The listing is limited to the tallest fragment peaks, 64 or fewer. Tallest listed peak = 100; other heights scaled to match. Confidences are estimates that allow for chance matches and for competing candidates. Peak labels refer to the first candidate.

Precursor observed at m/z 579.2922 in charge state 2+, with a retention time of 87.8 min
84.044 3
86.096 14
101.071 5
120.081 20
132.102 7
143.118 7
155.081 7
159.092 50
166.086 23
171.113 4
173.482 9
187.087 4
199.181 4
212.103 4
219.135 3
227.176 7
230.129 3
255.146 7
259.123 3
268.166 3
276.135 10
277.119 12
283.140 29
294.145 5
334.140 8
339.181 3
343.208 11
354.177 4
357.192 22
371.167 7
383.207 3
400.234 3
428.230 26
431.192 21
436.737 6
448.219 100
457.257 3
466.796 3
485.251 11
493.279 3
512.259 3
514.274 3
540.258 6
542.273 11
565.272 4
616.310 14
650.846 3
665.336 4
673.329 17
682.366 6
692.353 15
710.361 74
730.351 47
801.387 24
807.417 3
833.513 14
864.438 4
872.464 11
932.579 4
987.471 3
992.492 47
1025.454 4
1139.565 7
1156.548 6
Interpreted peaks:
| m/z | ion |
|---|---|
| 166.086 | y1 |
| 294.145 | y2 |
| 448.219 | y4 |
| 616.310 | y6 |
| 673.329 | y7 |
| 730.351 | y8 |
| 801.387 | y9 |
| 987.471 | y10 |
| 171.113 | b2 |
| 357.192 | b3 |
| 428.230 | b4 |
| 485.251 | b5 |
| 542.273 | b6 |
| 710.361 | b8 |
| 807.417 | b9 |
| 864.438 | b10 |
| 992.492 | b11 |
| 276.135 | y2-H2O |
| 277.119 | y2-NH3 |
| 334.140 | y3-NH3 |
| 431.192 | y4-NH3 |
| 339.181 | b3-H2O |
| 692.353 | b8-H2O |
| 143.118 | a2 |
| 400.234 | a4 |
| 457.257 | a5 |
| 514.274 | a6 |
| 682.366 | a8 |
| 155.081 | internal GP |
| 212.103 | internal GGP |
| 283.140 | internal PGQ |
| 354.177 | internal APGQ |
| 84.044 | imm. Q-NH3 |
| 86.096 | imm. L/I |
| 101.071 | imm. Q |
| 120.081 | imm. F |
| 159.092 | imm. W |
Candidate sequences: {"GLWAGGPAPGQF": "high, 99%"}
PTMs: none; Theoretical neutral mass: 1156.5665 Da; Mass error: +2.9 ppm; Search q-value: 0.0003; From protein: Proteasome subunit beta type-4 (PSMB4, P28070); Location: 10-21; Stretches of unproven order: G1-L2, P7-A8

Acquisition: Species sampled: Homo sapiens. Recorded for this sample: run type: fraction series; strain: SK-N-MC expressing HLA-A*02:01; material: cells; health: Ewing sarcoma; treatment: untreated; extract: HLA class I peptides (bb7.2 immunoprecipitation); fraction: 6. Peptides analyzed as is, no protease digest. What were the spectra measured on? Orbitrap Fusion.